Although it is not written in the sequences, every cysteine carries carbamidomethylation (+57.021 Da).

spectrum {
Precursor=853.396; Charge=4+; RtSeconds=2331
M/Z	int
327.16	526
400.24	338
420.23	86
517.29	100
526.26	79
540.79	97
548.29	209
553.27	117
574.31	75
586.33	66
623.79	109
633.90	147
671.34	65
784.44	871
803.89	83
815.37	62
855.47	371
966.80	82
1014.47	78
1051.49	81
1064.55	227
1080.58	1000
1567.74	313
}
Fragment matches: 327.16 is b4 | 526.26 is b7 | 540.79 is y11²⁺ | 586.33 is y6 | 784.44 is y8 | 855.47 is y9 | 1080.58 is y11
Ranking:
  (+42.01)-AAAAAAGSGT(+79.97)PREEEGPAGEAAASQPQAPTSVPGAR (confidence 0.35)
  (+42.01)-AAAAAAGS(+79.97)GTPREEEGPAGEAAASQPQAPTSVPGAR (confidence 0.15)
  (+42.01)-AAAAAAGSGTPREEEGPAGEAAAS(+79.97)QPQAPTSVPGAR (confidence 0.10)
The fragments leave the site open.

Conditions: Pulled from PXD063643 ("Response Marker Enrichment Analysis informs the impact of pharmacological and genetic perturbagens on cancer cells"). Taxonomy: Homo sapiens. The digesting enzyme was trypsin. Spectra were acquired on Q Exactive.